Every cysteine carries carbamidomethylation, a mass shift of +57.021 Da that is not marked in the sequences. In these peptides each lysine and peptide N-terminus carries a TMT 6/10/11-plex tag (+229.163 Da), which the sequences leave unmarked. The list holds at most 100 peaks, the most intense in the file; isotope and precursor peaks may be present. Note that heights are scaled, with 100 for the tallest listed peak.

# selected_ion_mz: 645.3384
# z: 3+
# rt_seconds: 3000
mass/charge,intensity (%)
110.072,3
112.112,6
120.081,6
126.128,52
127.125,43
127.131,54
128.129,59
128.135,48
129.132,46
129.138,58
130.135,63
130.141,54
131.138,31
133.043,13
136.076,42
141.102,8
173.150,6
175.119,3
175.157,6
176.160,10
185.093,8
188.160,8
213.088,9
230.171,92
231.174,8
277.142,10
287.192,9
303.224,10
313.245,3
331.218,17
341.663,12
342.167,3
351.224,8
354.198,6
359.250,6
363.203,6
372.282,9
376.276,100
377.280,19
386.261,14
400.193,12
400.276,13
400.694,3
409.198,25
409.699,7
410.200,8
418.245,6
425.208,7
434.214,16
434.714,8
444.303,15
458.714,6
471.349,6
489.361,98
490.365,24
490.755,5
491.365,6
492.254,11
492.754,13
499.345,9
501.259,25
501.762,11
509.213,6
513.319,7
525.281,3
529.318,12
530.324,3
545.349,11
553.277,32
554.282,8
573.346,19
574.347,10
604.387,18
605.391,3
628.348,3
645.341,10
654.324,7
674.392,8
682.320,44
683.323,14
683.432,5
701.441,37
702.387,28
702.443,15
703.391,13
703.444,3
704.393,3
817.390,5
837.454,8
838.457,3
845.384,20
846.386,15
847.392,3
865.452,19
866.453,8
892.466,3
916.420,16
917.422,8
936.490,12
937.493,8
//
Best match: TIEEYAICPDLK, carrying an aluminium ion in place of three protons (+23.958 Da) at an undetermined site 0.90
From protein: Phosphoglucomutase-1 (Pgm1, Q9D0F9) | Neutral mass: 1932.993 Da
Matched peaks: 376.276 (y1); 489.361 (y2); 628.348 (y3); 363.203 (y4 2+); 331.218 (b1); 444.303 (b2); 573.346 (b3); 702.387 (b4); 865.452 (b5); 936.490 (b6); 359.250 (y1-NH3); 471.349 (y2-H2O); 354.198 (y4-H2O 2+); 434.214 (y5-H2O 2+); 490.755 (y6-H2O 2+); 303.224 (a1); 545.349 (a3); 674.392 (a4); 837.454 (a5); 645.341 (p 3+); 133.043 (immonium C(cam)); 136.076 (immonium Y); 230.171 (whole tag); 126.128 (reporter); 127.125 (reporter); 127.131 (reporter); 128.129 (reporter); 128.135 (reporter); 129.132 (reporter); 129.138 (reporter); 130.135 (reporter); 130.141 (reporter); 131.138 (reporter); 231.174 (whole tag M+1); 377.280 (y1 M+1); 434.714 (y5-H2O 2+ M+1); 490.365 (y2 M+1); 491.365 (y2 M+2); 574.347 (b3 M+1); 703.391 (b4 M+1); 704.393 (b4 M+2); 838.457 (a5 M+1); 866.453 (b5 M+1); 937.493 (b6 M+1)

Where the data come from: Sample source (organism): Mus musculus. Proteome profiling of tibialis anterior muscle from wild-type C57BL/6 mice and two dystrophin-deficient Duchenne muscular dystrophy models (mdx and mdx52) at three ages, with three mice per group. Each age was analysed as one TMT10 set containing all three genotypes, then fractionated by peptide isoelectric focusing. The sample: strain: C57BL/6 background; material: tibialis anterior muscle; health: mixed: healthy and Duchenne muscular dystrophy models; time: 80 weeks of age; multiplexed genotypes: wild type, mdx, mdx52 (3 mice each); fraction: IEF fraction 27. enzyme=trypsin. Instrument: Q Exactive, HCD.